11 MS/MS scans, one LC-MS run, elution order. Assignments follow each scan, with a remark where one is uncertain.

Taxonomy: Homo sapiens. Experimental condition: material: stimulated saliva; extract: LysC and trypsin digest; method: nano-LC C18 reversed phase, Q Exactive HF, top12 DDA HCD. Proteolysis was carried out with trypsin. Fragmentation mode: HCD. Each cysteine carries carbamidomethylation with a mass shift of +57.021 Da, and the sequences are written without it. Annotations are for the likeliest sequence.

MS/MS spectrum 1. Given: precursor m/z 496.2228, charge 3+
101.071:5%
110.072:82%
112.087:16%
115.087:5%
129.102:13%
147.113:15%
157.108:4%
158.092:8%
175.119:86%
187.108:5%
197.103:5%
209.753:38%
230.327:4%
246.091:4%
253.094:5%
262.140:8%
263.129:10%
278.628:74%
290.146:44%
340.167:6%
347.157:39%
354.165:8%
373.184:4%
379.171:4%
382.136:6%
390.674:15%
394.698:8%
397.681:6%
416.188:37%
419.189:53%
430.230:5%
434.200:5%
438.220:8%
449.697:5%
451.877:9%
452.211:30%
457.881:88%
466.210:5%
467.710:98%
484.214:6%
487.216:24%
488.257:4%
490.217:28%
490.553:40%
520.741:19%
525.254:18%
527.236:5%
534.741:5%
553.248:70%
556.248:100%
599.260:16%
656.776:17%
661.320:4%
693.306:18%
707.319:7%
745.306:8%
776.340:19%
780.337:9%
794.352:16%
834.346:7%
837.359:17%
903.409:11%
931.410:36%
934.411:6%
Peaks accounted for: 175.119 [y1 +R]; 290.146 [y2 +D]; 419.189 [y3 +E]; 556.248 [y4 +H]; 278.628 [y4^2]; 693.306 [y5 +H]; 347.157 [y5^2]; 780.337 [y6 +S]; 390.674 [y6^2]; 837.359 [y7 +G]; 934.411 [y8 +P]; 467.710 [y8^2]; 457.881 [y12^3]; 416.188 [b4]; 553.248 [b5 +H]; 707.319 [b7 +PG]; 354.165 [b7^2]; 794.352 [b8 +S]; 397.681 [b8^2]; 931.410 [b9 +H]; 466.210 [b9^2]; 534.741 [b10^2 +H]; 599.260 [b11^2 +E]; 656.776 [b12^2 +D]; 157.108 [y1-H2O]; 158.092 [y1-NH3]; 527.236 [y9-H2O^2]; 776.340 [b8-H2O]; 525.254 [a5]; 490.217 [prec-H2O^3]; 490.553 [prec-NH3^3]; 379.171 [int HPGS]; 382.136 [int HED]; 438.220 [int GSRH]; 110.072 [immonium H]; 112.087 [immonium R-NH3]
Interpretation: DGSRHPGSHHEDR
Certainty: 0.99
Modifications: none
Mass error: +0.6 ppm
Species: Homo sapiens

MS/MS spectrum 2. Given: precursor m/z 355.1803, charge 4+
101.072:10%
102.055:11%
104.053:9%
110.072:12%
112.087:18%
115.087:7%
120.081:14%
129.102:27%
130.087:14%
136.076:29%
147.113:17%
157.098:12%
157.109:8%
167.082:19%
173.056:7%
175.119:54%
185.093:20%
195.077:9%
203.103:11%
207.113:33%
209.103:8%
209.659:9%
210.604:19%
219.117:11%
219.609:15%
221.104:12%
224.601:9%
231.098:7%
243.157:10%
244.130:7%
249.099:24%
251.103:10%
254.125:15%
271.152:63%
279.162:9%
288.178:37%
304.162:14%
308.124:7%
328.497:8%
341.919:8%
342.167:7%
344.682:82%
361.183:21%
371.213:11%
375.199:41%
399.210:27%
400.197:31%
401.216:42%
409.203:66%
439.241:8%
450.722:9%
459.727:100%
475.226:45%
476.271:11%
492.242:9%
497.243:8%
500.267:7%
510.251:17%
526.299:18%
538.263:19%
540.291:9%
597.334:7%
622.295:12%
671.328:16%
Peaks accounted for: 175.119 [y1 +R]; 304.162 [y2 +E]; 401.216 [y3 +P]; 279.162 [y4^2 +R]; 344.682 [y5^2 +M]; 409.203 [y6^2 +E]; 459.727 [y7^2 +T]; 510.251 [y8^2 +T]; 271.152 [b2 +RN]; 399.210 [b3 +Q]; 622.295 [b10^2]; 157.109 [y1-H2O]; 540.291 [y4-NH3]; 671.328 [y5-NH3]; 400.197 [y6-H2O^2]; 450.722 [y7-H2O^2]; 254.125 [b2-NH3]; 243.157 [a2]; 371.213 [a3]; 185.093 [int TT-H2O]; 203.103 [int TT]; 231.098 [int TE]; 101.072 [immonium Q]; 102.055 [immonium E]; 104.053 [immonium M]; 112.087 [immonium R-NH3]
Interpretation: RNQTTEMRPER
Certainty: 0.99
Modifications: none
Mass error: +2.0 ppm
Species: Homo sapiens

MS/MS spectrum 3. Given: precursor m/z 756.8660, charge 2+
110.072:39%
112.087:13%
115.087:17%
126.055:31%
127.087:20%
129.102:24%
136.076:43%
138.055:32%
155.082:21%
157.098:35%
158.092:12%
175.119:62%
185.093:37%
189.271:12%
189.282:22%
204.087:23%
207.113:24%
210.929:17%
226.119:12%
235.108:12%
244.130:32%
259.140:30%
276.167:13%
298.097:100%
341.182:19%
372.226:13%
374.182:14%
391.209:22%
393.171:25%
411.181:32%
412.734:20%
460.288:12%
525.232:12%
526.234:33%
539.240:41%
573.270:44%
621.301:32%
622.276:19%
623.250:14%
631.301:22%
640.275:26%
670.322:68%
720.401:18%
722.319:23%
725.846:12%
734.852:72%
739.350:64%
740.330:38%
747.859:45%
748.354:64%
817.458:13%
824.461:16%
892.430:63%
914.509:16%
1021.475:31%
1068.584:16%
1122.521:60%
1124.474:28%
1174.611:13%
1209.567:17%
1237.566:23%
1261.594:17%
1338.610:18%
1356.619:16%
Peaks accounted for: 175.119 [y1 +R]; 276.167 [y2 +T]; 460.288 [y4 +AL]; 892.430 [y8]; 1021.475 [y9 +E]; 1122.521 [y10 +T]; 235.108 [b2 +YA]; 391.209 [b3 +R]; 621.301 [b5 +TE]; 1124.474 [b10]; 1237.566 [b11 +L]; 1338.610 [b12 +T]; 158.092 [y1-NH3]; 259.140 [y2-NH3]; 372.226 [y3-NH3]; 1261.594 [y11-NH3]; 631.301 [y11-NH3^2]; 374.182 [b3-NH3]; 207.113 [a2]; 1209.567 [a11]; 747.859 [prec-H2O^2]; 748.354 [prec-NH3^2]; 112.087 [immonium R-NH3]; 136.076 [immonium Y]
Interpretation: YARTEGNCTALTR
Certainty: 0.99
Modifications: only the fixed ones
Mass error: +1.6 ppm
Species: Homo sapiens

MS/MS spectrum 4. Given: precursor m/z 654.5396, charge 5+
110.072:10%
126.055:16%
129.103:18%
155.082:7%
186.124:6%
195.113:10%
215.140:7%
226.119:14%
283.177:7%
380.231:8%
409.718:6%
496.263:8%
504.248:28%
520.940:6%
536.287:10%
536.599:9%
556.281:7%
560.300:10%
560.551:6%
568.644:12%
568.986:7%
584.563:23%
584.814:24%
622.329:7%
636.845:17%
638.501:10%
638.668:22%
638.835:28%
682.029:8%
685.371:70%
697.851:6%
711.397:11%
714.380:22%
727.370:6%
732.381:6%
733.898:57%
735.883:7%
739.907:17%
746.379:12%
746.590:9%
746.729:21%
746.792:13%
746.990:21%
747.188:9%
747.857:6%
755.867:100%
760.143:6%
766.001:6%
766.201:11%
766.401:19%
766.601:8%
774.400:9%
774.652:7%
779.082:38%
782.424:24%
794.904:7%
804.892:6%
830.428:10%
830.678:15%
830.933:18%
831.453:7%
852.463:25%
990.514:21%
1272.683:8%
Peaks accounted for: 990.514 [y10]; 1272.683 [y13 +PGK]; 636.845 [y13^2]; 685.371 [y14^2 +P]; 733.898 [y15^2 +P]; 782.424 [y16^2 +P]; 496.263 [b5]; 409.718 [b8^2 +PPQ]; 755.867 [b15^2]; 504.248 [b15^3]; 536.599 [b16^3 +P]; 283.177 [int PGK]; 380.231 [int PPGK]; 110.072 [immonium H]
Interpretation: GRPQGPPQQGGHQQGPPPPPPGKPQGPPPQGGR via the M+1 peak
Certainty: 0.90
Modifications: none
Species: Homo sapiens

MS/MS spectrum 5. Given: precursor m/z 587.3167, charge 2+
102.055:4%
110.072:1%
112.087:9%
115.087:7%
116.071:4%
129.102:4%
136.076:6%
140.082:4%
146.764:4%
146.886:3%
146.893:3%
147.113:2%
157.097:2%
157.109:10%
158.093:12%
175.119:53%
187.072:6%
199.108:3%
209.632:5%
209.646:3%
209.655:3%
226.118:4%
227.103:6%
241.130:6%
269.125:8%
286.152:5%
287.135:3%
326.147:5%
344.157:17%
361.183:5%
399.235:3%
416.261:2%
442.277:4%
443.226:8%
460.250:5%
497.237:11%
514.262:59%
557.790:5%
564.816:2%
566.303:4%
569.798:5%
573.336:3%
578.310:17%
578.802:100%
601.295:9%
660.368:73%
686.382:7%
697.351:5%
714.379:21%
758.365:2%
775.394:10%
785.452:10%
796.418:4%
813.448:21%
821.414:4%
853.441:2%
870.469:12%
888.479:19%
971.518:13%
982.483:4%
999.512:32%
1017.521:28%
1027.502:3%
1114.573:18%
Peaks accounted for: 175.119 [y1 +R]; 361.183 [y3 +GE]; 460.250 [y4 +V]; 573.336 [y5 +I]; 660.368 [y6 +S]; 775.394 [y7 +D]; 888.479 [y8 +L]; 1017.521 [y9 +Q(+0.98)]; 286.152 [b2 +RQ(+0.98)]; 399.235 [b3 +L]; 514.262 [b4 +D]; 601.295 [b5 +S]; 714.379 [b6 +I]; 813.448 [b7 +V]; 870.469 [b8 +G]; 999.512 [b9 +E]; 157.109 [y1-H2O]; 158.093 [y1-NH3]; 287.135 [y2-NH3]; 344.157 [y3-NH3]; 443.226 [y4-NH3]; 758.365 [y7-NH3]; 269.125 [b2-NH3]; 497.237 [b4-NH3]; 697.351 [b6-NH3]; 796.418 [b7-NH3]; 853.441 [b8-NH3]; 982.483 [b9-NH3]; 686.382 [a6]; 785.452 [a7]; 971.518 [a9]; 578.310 [prec-H2O^2]; 578.802 [prec-NH3^2]; 129.102 [int VG-CO]; 157.097 [int VG]; 187.072 [int GE]; 102.055 [immonium E]; 112.087 [immonium R-NH3]
Interpretation: RQ(+0.98)LDSIVGER
Certainty: 0.99
Modifications: deamidation on Q2
Mass error: +3.3 ppm

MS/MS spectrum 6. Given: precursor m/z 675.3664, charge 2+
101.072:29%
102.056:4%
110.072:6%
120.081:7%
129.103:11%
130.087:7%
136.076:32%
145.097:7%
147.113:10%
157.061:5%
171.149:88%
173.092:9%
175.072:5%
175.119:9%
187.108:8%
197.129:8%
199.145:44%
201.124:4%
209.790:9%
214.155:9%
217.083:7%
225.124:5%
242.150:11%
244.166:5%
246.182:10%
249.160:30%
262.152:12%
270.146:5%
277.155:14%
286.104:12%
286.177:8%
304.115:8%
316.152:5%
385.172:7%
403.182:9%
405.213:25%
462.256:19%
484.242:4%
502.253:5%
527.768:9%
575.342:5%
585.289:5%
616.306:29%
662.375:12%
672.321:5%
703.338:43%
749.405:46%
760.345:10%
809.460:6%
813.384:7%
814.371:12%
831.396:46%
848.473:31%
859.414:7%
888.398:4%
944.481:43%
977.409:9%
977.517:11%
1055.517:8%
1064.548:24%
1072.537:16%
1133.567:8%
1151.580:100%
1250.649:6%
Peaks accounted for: 147.113 [y1 +K]; 246.182 [y2 +V]; 462.256 [y4 +SE]; 575.342 [y5 +I]; 662.375 [y6 +S]; 749.405 [y7 +S]; 848.473 [y8 +V]; 977.517 [y9 +Q(+0.98)]; 1064.548 [y10 +S]; 1151.580 [y11 +S]; 1250.649 [y12 +V]; 199.145 [b2 +VV]; 286.177 [b3 +S]; 502.253 [b5 +SQ(+0.98)]; 129.103 [y1-H2O]; 130.087 [y1-NH3]; 1133.567 [y11-H2O]; 484.242 [b5-H2O]; 171.149 [a2]; 157.061 [int SS-H2O]; 175.072 [int SS]; 187.108 [int VS]; 201.124 [int SI]; 217.083 [int SQ(+0.98)]; 286.104 [int SSQ(+0.98)-H2O]; 304.115 [int SSQ(+0.98)]; 316.152 [int SQ(+0.98)V]; 403.182 [int VSSQ(+0.98)]; 102.056 [immonium E]
Interpretation: VVSSQ(+0.98)VSSISEVK
Certainty: 0.99
Modifications: deamidation on Q5
Mass error: +7.2 ppm
Species: Homo sapiens

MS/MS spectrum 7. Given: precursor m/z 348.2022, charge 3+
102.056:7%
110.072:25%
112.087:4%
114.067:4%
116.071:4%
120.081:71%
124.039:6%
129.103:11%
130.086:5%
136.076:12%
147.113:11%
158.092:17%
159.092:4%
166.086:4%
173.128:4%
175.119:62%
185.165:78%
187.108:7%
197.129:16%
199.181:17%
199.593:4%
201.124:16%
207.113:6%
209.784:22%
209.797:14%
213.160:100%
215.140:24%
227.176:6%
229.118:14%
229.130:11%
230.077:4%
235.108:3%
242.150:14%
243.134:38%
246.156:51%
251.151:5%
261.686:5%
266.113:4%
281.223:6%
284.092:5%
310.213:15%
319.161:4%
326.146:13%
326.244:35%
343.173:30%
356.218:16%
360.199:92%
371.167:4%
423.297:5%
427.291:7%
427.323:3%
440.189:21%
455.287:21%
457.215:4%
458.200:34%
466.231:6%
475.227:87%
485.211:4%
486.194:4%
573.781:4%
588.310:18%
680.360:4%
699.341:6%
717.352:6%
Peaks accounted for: 175.119 [y1 +R]; 246.156 [y2 +A]; 360.199 [y3 +N]; 475.227 [y4 +D]; 588.310 [y5 +I]; 717.352 [y6 +E]; 213.160 [b2 +VI]; 326.244 [b3 +L]; 455.287 [b4 +E]; 158.092 [y1-NH3]; 229.130 [y2-NH3]; 343.173 [y3-NH3]; 457.215 [y4-H2O]; 458.200 [y4-NH3]; 699.341 [y6-H2O]; 185.165 [a2]; 427.291 [a4]; 199.181 [int IL-CO]; 201.124 [int ID-CO]; 215.140 [int LE-CO]; 227.176 [int IL]; 229.118 [int ID]; 230.077 [int DN]; 243.134 [int LE]; 356.218 [int ILE]; 102.056 [immonium E]; 112.087 [immonium R-NH3]
Interpretation: VILEIDNAR
Certainty: 0.70
Runners-up: IVLQ(+0.98)IDNAR (0.20)

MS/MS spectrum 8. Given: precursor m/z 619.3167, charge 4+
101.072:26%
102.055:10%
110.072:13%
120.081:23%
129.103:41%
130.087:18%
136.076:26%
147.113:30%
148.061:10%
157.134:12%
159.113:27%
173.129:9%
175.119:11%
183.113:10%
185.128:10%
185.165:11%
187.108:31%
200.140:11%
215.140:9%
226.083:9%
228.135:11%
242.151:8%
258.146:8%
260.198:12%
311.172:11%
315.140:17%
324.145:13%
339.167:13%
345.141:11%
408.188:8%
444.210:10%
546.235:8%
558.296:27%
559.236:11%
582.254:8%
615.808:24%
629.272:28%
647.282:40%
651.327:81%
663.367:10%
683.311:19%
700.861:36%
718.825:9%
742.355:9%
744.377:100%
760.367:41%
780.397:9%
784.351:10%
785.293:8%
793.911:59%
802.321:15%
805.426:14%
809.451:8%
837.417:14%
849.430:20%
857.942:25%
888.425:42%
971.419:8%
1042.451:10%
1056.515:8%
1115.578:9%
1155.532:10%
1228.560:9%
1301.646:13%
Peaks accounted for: 147.113 [y1 +K]; 260.198 [y2 +L]; 1115.578 [y10]; 558.296 [y10^2]; 615.808 [y11^2 +D]; 1301.646 [y12 +A]; 651.327 [y12^2]; 700.861 [y13^2 +V]; 744.377 [y14^2 +S]; 793.911 [y15^2 +V]; 857.942 [y16^2 +Q]; 258.146 [b2 +KQ(+0.98)]; 546.235 [b4 +CQ]; 647.282 [b5 +T]; 324.145 [b5^2]; 760.367 [b6 +L]; 888.425 [b7 +Q]; 129.103 [y1-H2O]; 130.087 [y1-NH3]; 849.430 [y16-NH3^2]; 629.272 [b5-H2O]; 315.140 [b5-H2O^2]; 742.355 [b6-H2O]; 1056.515 [b9-H2O]; 157.134 [int AL-CO]; 159.113 [int VS-CO]; 185.128 [int AL]; 187.108 [int VS]; 200.140 [int QV-CO]; 215.140 [int TL]; 228.135 [int QV]; 242.151 [int LQ]; 101.072 [immonium Q]; 102.055 [immonium E]
Interpretation: KQ(+0.98)CQTLQVSVADAEQRGENALK
Certainty: 0.90
Runners-up: KQCQ(+0.98)TLQVSVADAEQRGENALK (0.10)
Modifications: deamidation on Q2
Mass error: +5.9 ppm
Species: Homo sapiens

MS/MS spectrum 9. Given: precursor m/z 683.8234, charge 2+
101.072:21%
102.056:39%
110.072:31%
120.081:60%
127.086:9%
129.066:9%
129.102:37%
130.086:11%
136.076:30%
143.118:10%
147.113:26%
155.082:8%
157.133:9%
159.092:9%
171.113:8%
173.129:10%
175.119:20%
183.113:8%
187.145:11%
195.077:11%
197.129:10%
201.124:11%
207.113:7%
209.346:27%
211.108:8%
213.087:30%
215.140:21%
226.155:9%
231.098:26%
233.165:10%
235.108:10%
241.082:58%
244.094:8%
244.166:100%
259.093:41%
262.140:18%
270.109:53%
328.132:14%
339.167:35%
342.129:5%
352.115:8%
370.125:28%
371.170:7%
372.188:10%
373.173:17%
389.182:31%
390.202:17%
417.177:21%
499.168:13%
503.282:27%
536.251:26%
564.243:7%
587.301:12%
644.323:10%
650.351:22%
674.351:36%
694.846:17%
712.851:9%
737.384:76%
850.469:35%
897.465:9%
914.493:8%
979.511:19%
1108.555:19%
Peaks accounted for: 147.113 [y1 +K]; 262.140 [y2 +D]; 390.202 [y3 +Q]; 503.282 [y4 +L]; 650.351 [y5 +F]; 737.384 [y6 +S]; 850.469 [y7 +L]; 979.511 [y8 +E]; 1108.555 [y9 +E]; 259.093 [b2 +Q(+0.98)E]; 129.102 [y1-H2O]; 130.086 [y1-NH3]; 372.188 [y3-H2O]; 373.173 [y3-NH3]; 241.082 [b2-H2O]; 370.125 [b3-H2O]; 499.168 [b4-H2O]; 102.056 [a1]; 231.098 [a2]; 173.129 [int LS-CO]; 183.113 [int LS-H2O]; 201.124 [int LS]; 207.113 [int SF-CO]; 235.108 [int SF]; 244.094 [int QD]; 101.072 [immonium Q]; 120.081 [immonium F]
Interpretation: Q(+0.98)EEELSFLQDK
Certainty: 0.99
Modifications: deamidation on Q1
Mass error: +1.6 ppm
Species: Homo sapiens

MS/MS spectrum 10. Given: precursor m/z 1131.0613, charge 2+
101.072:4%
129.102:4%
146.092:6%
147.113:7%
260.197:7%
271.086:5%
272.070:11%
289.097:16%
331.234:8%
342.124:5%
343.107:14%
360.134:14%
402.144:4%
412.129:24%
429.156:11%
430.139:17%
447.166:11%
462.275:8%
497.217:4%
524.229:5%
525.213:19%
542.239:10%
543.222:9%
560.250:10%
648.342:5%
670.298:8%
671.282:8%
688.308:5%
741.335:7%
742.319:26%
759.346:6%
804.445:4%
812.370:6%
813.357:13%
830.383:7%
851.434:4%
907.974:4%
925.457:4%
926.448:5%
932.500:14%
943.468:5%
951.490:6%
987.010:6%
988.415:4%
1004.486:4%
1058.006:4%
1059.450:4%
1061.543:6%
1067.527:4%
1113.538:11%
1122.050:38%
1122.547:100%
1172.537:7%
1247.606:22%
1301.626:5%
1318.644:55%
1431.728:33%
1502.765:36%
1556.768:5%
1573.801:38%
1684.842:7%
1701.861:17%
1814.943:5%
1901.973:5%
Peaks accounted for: 147.113 [y1 +K]; 260.197 [y2 +L]; 331.234 [y3 +A]; 462.275 [y4 +M]; 648.342 [y6 +GE]; 804.445 [y7 +R]; 932.500 [y8 +Q]; 1061.543 [y9 +E]; 1247.606 [y11 +DA]; 1318.644 [y12 +A]; 1431.728 [y13 +I]; 1502.765 [y14 +A]; 1573.801 [y15 +A]; 1701.861 [y16 +Q]; 851.434 [y16^2]; 1814.943 [y17 +L]; 907.974 [y17^2]; 1901.973 [y18 +S]; 951.490 [y18^2]; 987.010 [y19^2 +A]; 289.097 [b2 +QC]; 360.134 [b3 +A]; 447.166 [b4 +S]; 560.250 [b5 +L]; 688.308 [b6 +Q]; 759.346 [b7 +A]; 830.383 [b8 +A]; 943.468 [b9 +I]; 1058.006 [b20^2]; 129.102 [y1-H2O]; 1301.626 [y12-NH3]; 1556.768 [y15-NH3]; 1684.842 [y16-NH3]; 271.086 [b2-H2O]; 272.070 [b2-NH3]; 342.124 [b3-H2O]; 343.107 [b3-NH3]; 429.156 [b4-H2O]; 430.139 [b4-NH3]; 542.239 [b5-H2O]; 543.222 [b5-NH3]; 670.298 [b6-H2O]; 671.282 [b6-NH3]; 741.335 [b7-H2O]; 742.319 [b7-NH3]; 812.370 [b8-H2O]; 813.357 [b8-NH3]; 925.457 [b9-H2O]; 926.448 [b9-NH3]; 101.072 [a1]; 1122.050 [prec-H2O^2]; 1122.547 [prec-NH3^2]
Interpretation: QCASLQAAIADAEQRGEMALK
Certainty: 0.99
Modifications: only the fixed ones
Mass error: +6.2 ppm
Species: Homo sapiens

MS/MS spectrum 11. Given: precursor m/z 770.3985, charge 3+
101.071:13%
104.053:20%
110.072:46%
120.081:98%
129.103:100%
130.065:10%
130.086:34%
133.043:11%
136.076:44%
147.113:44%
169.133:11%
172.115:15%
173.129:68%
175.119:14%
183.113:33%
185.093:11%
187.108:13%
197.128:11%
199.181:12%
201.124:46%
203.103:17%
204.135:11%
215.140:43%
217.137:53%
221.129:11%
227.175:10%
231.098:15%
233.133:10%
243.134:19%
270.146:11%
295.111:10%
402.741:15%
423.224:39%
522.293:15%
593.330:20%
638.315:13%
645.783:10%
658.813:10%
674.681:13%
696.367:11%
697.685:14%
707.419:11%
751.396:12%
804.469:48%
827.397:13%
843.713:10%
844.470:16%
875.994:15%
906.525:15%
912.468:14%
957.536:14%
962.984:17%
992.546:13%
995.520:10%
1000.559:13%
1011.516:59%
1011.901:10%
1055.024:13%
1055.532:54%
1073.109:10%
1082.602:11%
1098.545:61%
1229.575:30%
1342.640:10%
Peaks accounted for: 147.113 [y1 +K]; 423.224 [y3 +FQ(+0.98)]; 522.293 [y4 +V]; 593.330 [y5 +A]; 906.525 [y8 +SLI]; 912.468 [y15^2]; 962.984 [y16^2 +T]; 1011.516 [y17^2 +P]; 674.681 [y17^3]; 1055.024 [y18^2 +S]; 1098.545 [y19^2 +S]; 201.124 [b2 +IS]; 129.103 [y1-H2O]; 130.086 [y1-NH3]; 183.113 [b2-H2O]; 270.146 [b3-H2O]; 173.129 [a2]; 120.081 [immonium F]; 133.043 [immonium C(cam)]
Interpretation: ISSPTETERCIESLIAVFQ(+0.98)K
Certainty: 0.99
Modifications: deamidation on Q19
Mass error: +5.0 ppm
Species: Homo sapiens